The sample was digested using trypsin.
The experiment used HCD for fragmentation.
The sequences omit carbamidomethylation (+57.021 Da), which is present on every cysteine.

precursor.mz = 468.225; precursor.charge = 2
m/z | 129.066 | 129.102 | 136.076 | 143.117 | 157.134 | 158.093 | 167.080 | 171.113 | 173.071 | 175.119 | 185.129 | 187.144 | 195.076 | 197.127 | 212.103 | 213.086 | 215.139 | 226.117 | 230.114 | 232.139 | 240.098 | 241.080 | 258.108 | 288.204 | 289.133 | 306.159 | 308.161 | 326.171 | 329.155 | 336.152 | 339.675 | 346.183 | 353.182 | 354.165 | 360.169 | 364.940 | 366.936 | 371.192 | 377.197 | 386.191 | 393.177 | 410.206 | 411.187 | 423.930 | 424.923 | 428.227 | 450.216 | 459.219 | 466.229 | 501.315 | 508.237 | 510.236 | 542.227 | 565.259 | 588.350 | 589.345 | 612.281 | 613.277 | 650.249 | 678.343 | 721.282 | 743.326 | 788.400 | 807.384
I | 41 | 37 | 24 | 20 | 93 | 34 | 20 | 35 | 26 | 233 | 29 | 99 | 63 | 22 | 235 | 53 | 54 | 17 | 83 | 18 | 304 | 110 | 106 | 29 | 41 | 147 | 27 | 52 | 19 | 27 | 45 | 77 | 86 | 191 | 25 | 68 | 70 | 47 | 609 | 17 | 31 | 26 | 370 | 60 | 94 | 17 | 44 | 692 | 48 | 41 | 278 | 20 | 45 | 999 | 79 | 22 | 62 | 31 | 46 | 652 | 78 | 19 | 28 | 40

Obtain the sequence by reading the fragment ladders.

Precursor: m/z 468.225; charge: 2+; neutral mass: 934.435 Da.

Here is the y series, read from the C-terminus and starting from water plus a proton (19.018):
y1 175.119: +156.101 = R
y2 306.159: +131.040 = M
y3 377.197: +71.038 = A
y4 508.237: +131.040 = M
y5 565.259: +57.022 = G
y6 678.343: +113.084 = L/I
y7 807.384: +129.041 = E
Last y -> MH+ (whole peptide): 128.06 = Q

The b series is read from the N-terminus and starts from a proton (1.007):
b2 258.108: +257.101 = tentatively A + W, or C(+57.02) + P, or E + Q, order unknown
b3 371.192: +113.084 = L/I

The spectrum is assigned to QELGMAMR, calculated mass 934.436 Da. Note that the steps do not separate L from I.

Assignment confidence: almost certain
Identified fragments: 565.259 = y5 | 459.219 = prec-18^2 | 678.343 = y6 | 377.197 = y3 | 411.187 = b4-17 | 240.098 = b2-18 | 508.237 = y4 | 175.119 = y1 | 354.165 = b3-17 | 306.159 = y2 | 241.080 = b2-17 | 258.108 = b2 | 353.182 = b3-18 | 230.114 = a2 | 612.281 = b6-18 | 371.192 = b3 | 542.227 = b5-17 | 339.675 = y6^2 | 289.133 = y2-17 | 807.384 = y7 | 171.113 = internal LG | 158.093 = y1-17 | 410.206 = b4-18 | 360.169 = y3-17 | 143.117 = internal LG-28 | 743.326 = b7-18